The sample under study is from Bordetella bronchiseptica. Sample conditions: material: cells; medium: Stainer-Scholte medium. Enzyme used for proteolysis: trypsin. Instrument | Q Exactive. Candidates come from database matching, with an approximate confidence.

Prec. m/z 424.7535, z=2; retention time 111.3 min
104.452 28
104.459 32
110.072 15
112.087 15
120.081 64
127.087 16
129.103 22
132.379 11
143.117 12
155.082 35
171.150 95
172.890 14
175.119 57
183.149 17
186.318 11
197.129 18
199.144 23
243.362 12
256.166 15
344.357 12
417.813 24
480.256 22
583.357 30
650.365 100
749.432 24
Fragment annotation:
* 112.087 = Imm-R-NH3
* 120.081 = Imm-F
* 171.150 = a2
* 175.119 = y1
* 199.144 = b2
* 256.166 = b3
* 480.256 = y4
* 650.365 = y6
* 749.432 = y7
Top candidate: VVGLFSAR (99%)
Calculated monoisotopic mass: 847.4916 Da | Error: +1.0 ppm | Matched intensity: 58% | Bonds covered: 5 of 7 | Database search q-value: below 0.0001 | From protein: Acetolactate synthase small subunit (ilvN, A0ABR4RLC0) | Location: 19-26 | Taxon: Bordetella bronchiseptica | Measured neutral mass: 847.492 Da | Residues whose order the peaks leave open: F5-A7